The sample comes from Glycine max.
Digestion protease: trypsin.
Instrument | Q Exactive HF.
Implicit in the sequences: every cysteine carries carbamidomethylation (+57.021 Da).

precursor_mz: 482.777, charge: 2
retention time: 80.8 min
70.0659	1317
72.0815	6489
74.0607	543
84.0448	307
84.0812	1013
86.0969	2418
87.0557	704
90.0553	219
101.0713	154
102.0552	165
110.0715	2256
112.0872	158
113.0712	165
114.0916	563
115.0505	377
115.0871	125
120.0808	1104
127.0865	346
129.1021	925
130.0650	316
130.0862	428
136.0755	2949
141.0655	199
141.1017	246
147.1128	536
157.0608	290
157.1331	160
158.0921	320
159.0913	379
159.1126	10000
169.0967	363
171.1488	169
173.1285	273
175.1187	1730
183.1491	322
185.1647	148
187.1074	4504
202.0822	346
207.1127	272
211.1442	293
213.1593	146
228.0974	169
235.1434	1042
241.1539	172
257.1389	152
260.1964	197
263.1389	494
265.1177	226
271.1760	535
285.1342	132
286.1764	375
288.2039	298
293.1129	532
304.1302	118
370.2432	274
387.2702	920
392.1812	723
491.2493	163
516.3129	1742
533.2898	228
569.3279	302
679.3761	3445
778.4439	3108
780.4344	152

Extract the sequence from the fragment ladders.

In neutral form, the 2+ precursor at m/z 482.777 has a mass of 963.539 Da.

With water plus a proton (19.018) as the starting point, the y ladder from the C-terminus reads:
y1 175.1187: +156.1009 = R
y2 288.2039: +113.0852 = L/I
y3 387.2702: +99.0663 = V
y4 516.3129: +129.0427 = E
y5 679.3761: +163.0632 = Y
y6 778.4439: +99.0678 = V
Difference between MH+ and the last y ion: 186.10 = perhaps S + V (order unknown)

b series read N-terminus first; origin at a proton (1.007):
b2 187.1074: +186.1001 = perhaps S + V (order unknown)
b3 286.1764: +99.0690 = V

Result: [186.1001 Da]VYEVLR, incomplete where a mass is shown. Each L may be isoleucine.

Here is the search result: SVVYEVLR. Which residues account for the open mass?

186.1001: SV, 186.100 by calculation
Peptide mass: 963.539 Da (calculated).

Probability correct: 99%
Matched peaks: 159.1126 is a2, 72.0815 is imm(V), 187.1074 is b2, 679.3761 is y5, 778.4439 is y6, 136.0755 is imm(Y), 86.0969 is imm(L/I), 516.3129 is y4, 175.1187 is y1, 235.1434 is int. VY-CO, 387.2702 is y3, 392.1812 is int. VYE, 271.1760 is y2-NH3, 293.1129 is int. YE, 263.1389 is int. VY, 286.1764 is b3, 169.0967 is b2-H2O, 158.0921 is y1-NH3, 84.0448 is imm(E-H2O), 288.2039 is y2, 370.2432 is y3-NH3, 265.1177 is int. YE-CO, 102.0552 is imm(E), 491.2493 is int. VVYE, 112.0872 is imm(R-NH3), 185.1647 is int. VL-CO, 213.1593 is int. VL